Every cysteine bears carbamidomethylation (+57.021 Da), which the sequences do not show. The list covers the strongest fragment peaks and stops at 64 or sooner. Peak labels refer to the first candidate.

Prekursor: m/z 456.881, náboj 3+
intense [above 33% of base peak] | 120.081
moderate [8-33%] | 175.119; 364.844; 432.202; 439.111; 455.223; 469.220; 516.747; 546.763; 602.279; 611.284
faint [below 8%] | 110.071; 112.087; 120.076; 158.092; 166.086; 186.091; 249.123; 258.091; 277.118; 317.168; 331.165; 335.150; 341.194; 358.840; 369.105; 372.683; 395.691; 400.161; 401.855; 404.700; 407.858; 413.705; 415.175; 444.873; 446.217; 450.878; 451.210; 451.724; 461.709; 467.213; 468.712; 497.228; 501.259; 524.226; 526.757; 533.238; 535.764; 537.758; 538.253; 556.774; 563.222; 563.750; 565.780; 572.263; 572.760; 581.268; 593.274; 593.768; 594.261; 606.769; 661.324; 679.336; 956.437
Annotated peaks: y1 +R (175.12) | y2 +C (335.15) | y3 +P (432.20) | y7++ (461.71) | y8++ +A (497.23) | y9++ +V (546.76) | y9+++ (364.84) | y10++ +E (611.28) | y10+++ (407.86) | b2 +FE (277.12) | y1-NH3 (158.09) | y3-NH3 (415.18) | y9-H2O++ (537.76) | y9-NH3++ (538.25) | y10-H2O++ (602.28) | a2 (249.12) | precursor-H2O+++ (450.88) | precursor-NH3+++ (451.21) | internal PC (258.09) | Imm-R-NH3 (112.09) | Imm-F (120.08)
Assignment: FEVALLPEPCR and a calcium ion in place of two protons (+37.947 Da), position not fixed by the fragments
Confidence in the match: good

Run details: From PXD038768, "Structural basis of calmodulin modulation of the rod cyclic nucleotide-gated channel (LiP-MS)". The sample analysed here came from Bos taurus. Sample details: material: rod outer segment membranes. Cleavage enzyme: trypsin. Run on Orbitrap Exploris 480, fragmented with HCD.